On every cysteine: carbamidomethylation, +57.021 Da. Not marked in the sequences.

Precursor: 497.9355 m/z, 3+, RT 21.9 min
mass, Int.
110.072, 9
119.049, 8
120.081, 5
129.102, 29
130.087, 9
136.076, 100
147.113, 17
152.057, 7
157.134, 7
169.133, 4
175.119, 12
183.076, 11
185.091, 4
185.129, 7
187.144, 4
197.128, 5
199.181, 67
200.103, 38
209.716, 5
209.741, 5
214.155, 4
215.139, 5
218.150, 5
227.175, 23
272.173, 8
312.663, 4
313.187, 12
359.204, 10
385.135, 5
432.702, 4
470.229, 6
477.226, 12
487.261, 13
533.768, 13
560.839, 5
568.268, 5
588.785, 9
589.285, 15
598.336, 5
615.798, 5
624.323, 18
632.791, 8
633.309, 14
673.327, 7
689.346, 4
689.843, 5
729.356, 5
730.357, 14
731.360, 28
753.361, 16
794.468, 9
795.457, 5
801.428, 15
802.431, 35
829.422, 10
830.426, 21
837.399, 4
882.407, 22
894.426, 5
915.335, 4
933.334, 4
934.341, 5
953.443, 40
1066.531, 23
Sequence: ILAQLAEEHQSPR (firm, 99%)
PTMs: none
Chemical formula: C64H106N20O21
Precursor error: +0.4 ppm
Share of listed intensity explained: 47%
Residues the ladder does not order: A3-Q4
Peaks accounted for: 199.181 = a2, 953.443 = y8, 200.103 = internal AQ, 227.175 = b2, 1066.531 = y9, 882.407 = y7, 624.323 = y5, 753.361 = y6, 589.285 = y10-NH3(2+), 633.309 = y11(2+), 533.768 = y9(2+), 487.261 = y4, 175.119 = y1, 477.226 = y8(2+), 313.187 = internal LAQ, 359.204 = y3, 588.785 = y10-H2O(2+), 110.072 = imm(H), 272.173 = y2, 185.129 = internal LA, 157.134 = internal LA-CO, 312.663 = y5(2+), 432.702 = y7-H2O(2+), 185.091 = internal SP

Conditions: Taxon: Ursus arctos arctos. Plasma proteomics of wild subadult Scandinavian brown bears sampled during hibernation (winter) and in the active state (summer). Paired winter and summer samples from the same bears allow identification of proteins linked to hibernation physiology. Conditions of this sample: material: blood plasma (EDTA); extract: 50K MWCO filter permeate. The enzyme used for digestion was trypsin. Fragmentation was carried out by HCD, with Q Exactive HF as the instrument.